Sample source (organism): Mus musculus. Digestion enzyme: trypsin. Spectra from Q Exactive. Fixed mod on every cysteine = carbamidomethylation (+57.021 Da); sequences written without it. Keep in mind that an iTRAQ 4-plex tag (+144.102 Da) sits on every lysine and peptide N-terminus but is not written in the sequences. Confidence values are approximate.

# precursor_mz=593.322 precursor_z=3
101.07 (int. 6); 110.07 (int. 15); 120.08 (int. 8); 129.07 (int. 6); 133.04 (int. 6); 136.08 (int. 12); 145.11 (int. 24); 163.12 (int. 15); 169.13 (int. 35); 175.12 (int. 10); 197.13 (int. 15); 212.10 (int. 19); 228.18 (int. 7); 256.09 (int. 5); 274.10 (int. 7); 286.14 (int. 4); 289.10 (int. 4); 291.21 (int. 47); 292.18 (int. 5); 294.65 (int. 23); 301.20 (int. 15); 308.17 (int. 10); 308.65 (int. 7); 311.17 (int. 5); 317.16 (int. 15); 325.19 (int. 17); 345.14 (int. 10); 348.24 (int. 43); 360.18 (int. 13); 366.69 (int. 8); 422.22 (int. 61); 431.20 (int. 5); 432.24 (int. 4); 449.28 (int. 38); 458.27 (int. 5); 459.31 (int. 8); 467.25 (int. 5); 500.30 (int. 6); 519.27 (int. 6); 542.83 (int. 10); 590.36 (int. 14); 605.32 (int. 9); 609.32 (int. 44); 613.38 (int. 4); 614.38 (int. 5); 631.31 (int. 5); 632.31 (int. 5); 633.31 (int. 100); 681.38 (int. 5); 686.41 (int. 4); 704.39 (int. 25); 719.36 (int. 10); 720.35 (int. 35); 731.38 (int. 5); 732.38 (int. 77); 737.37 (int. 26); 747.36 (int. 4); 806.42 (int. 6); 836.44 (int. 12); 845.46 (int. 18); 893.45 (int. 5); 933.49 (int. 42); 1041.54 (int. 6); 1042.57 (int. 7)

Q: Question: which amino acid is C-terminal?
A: Residue: lysine (K).

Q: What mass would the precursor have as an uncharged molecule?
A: Neutral mass: 1776.944 Da; formula: (m/z − 1.00728) × 3.

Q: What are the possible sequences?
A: YNPNVLPVQCTGK
Conf.: 0.99
Not ruled out: none found

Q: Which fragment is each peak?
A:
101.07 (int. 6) imm. Q; 110.07 (int. 15) ?; 120.08 (int. 8) ?; 129.07 (int. 6) ?; 133.04 (int. 6) imm. C(cam); 136.08 (int. 12) imm. Y; 145.11 (int. 24) cleaved tag; 163.12 (int. 15) ?; 169.13 (int. 35) int(PV-CO); 175.12 (int. 10) ?; 197.13 (int. 15) int(PV); 212.10 (int. 19) int(NP); 228.18 (int. 7) ?; 256.09 (int. 5) ?; 274.10 (int. 7) ?; 286.14 (int. 4) ?; 289.10 (int. 4) int(QC); 291.21 (int. 47) y1; 292.18 (int. 5) ?; 294.65 (int. 23) ?; 301.20 (int. 15) ?; 308.17 (int. 10) b1; 308.65 (int. 7) ?; 311.17 (int. 5) int(PNV); 317.16 (int. 15) ?; 325.19 (int. 17) int(PVQ); 345.14 (int. 10) ?; 348.24 (int. 43) y2; 360.18 (int. 13) y5-H2O^2; 366.69 (int. 8) ?; 422.22 (int. 61) b2; 431.20 (int. 5) ?; 432.24 (int. 4) ?; 449.28 (int. 38) y3; 458.27 (int. 5) ?; 459.31 (int. 8) ?; 467.25 (int. 5) y7^2; 500.30 (int. 6) ?; 519.27 (int. 6) b3; 542.83 (int. 10) ?; 590.36 (int. 14) ?; 605.32 (int. 9) a4; 609.32 (int. 44) y4; 613.38 (int. 4) ?; 614.38 (int. 5) ?; 631.31 (int. 5) ?; 632.31 (int. 5) ?; 633.31 (int. 100) b4; 681.38 (int. 5) ?; 686.41 (int. 4) ?; 704.39 (int. 25) a5; 719.36 (int. 10) y5-H2O; 720.35 (int. 35) y5-NH3; 731.38 (int. 5) ?; 732.38 (int. 77) b5; 737.37 (int. 26) y5; 747.36 (int. 4) ?; 806.42 (int. 6) ?; 836.44 (int. 12) y6; 845.46 (int. 18) b6; 893.45 (int. 5) ?; 933.49 (int. 42) y7; 1041.54 (int. 6) ?; 1042.57 (int. 7) ?

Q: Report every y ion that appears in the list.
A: y1, y2, y3, y4, y5, y6 and y7.

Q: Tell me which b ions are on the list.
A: b1, b2, b3, b4, b5 and b6.

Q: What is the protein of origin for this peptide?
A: Sodium/potassium-transporting ATPase subunit beta-1 (Atp1b1, P14094), residues 205 to 217.

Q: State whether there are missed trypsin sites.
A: The peptide contains none.